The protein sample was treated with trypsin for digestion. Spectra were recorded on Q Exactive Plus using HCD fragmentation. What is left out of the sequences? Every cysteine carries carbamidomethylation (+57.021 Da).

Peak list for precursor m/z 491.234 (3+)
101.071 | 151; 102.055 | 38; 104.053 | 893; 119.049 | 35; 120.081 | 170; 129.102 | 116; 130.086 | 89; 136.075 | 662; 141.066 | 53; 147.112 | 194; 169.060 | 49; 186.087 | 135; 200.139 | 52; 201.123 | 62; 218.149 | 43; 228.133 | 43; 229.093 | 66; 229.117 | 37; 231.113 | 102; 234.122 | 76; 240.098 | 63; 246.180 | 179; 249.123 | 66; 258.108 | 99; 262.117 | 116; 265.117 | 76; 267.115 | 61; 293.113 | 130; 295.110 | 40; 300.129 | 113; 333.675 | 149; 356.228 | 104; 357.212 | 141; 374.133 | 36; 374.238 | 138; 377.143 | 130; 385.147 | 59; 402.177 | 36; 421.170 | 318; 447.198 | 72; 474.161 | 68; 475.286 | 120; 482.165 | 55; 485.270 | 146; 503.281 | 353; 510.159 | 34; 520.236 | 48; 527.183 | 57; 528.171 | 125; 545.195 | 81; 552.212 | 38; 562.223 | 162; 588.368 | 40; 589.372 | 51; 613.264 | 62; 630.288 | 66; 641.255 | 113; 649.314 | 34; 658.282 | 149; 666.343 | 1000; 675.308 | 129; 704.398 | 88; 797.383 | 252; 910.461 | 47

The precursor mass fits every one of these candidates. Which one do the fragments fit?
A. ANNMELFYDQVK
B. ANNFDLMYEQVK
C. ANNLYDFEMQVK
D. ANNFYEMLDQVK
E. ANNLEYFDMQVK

Selected: B, ANNFDLMYEQVK. b and y ions with a match: 5 for A, 13 for B, 5 for C, 6 for D and 5 for E.

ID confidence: confident
Assigned peaks: 101.071 (imm(Q)), 102.055 (imm(E)), 104.053 (imm(M)), 120.081 (imm(F)), 129.102 (y1-18), 130.086 (y1-17), 136.075 (imm(Y)), 147.112 (y1), 169.060 (b2-17), 186.087 (b2), 200.139 (internal-QV-28), 201.123 (internal-DL-28), 228.133 (internal-QV), 229.093 (internal-NN), 229.117 (internal-DL), 234.122 (internal-NF-28), 240.098 (internal-EQ-18), 246.180 (y2), 258.108 (internal-EQ), 262.117 (internal-NF), 265.117 (internal-YE-28), 267.115 (internal-MY-28), 293.113 (internal-YE), 295.110 (internal-MY), 300.129 (b3), 333.675 (y5^2), 356.228 (y3-18), 357.212 (y3-17), 374.238 (y3), 377.143 (internal-NFD), 421.170 (internal-YEQ), 447.198 (b4), 485.270 (y4-18), 503.281 (y4), 520.236 (internal-YEQV), 545.195 (b5-17), 552.212 (internal-MYEQ), 562.223 (b5), 649.314 (y5-17), 658.282 (b6-17), 666.343 (y5), 675.308 (b6), 797.383 (y6), 910.461 (y7)